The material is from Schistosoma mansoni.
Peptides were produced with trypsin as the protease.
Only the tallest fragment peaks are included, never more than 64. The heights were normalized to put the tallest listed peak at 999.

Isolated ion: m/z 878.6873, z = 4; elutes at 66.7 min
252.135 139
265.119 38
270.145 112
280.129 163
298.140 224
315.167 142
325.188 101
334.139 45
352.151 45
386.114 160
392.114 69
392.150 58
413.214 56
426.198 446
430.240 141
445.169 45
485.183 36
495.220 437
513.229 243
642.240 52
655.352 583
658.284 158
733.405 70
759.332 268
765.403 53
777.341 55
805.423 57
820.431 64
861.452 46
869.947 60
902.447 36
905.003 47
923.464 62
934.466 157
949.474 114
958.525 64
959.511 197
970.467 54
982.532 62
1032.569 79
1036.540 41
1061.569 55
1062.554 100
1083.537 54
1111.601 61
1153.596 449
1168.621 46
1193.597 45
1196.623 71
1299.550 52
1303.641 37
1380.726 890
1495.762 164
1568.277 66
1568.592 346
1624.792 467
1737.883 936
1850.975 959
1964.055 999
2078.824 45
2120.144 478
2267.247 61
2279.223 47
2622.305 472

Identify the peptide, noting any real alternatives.
1) [Gln->pyro-Glu]-QSVQSYTIDDGNTGVLIIEDARPSSNLPQPSAR (confidence 0.99)

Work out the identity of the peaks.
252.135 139 none
265.119 38 int YT
270.145 112 a3
280.129 163 b3-H2O
298.140 224 b3
315.167 142 int SVQ
325.188 101 int NLP
334.139 45 int SYT-H2O
352.151 45 int SYT
386.114 160 none
392.114 69 none
392.150 58 none
413.214 56 y4-NH3
426.198 446 b4
430.240 141 y4
445.169 45 none
485.183 36 none
495.220 437 b5-H2O
513.229 243 b5
642.240 52 none
655.352 583 y6
658.284 158 b6-H2O
733.405 70 none
759.332 268 b7-H2O
765.403 53 none
777.341 55 b7
805.423 57 none
820.431 64 none
861.452 46 none
869.947 60 none
902.447 36 none
905.003 47 none
923.464 62 none
934.466 157 none
949.474 114 none
958.525 64 none
959.511 197 none
970.467 54 none
982.532 62 y18 2+
1032.569 79 none
1036.540 41 none
1061.569 55 none
1062.554 100 none
1083.537 54 none
1111.601 61 none
1153.596 449 y11
1168.621 46 none
1193.597 45 none
1196.623 71 y23 2+
1299.550 52 none
1303.641 37 none
1380.726 890 y13
1495.762 164 y14
1568.277 66 none
1568.592 346 none
1624.792 467 y15
1737.883 936 y16
1850.975 959 y17
1964.055 999 y18
2078.824 45 none
2120.144 478 y20
2267.247 61 none
2279.223 47 none
2622.305 472 y25

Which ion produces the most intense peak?
That's y18 at m/z 1964.055, in other words the last 18 residues (LIIEDARPSSNLPQPSAR), charge 1+.

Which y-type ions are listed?
y4, y6, y11, y13, y14, y15, y16, y17, y18, y20, y23 and y25.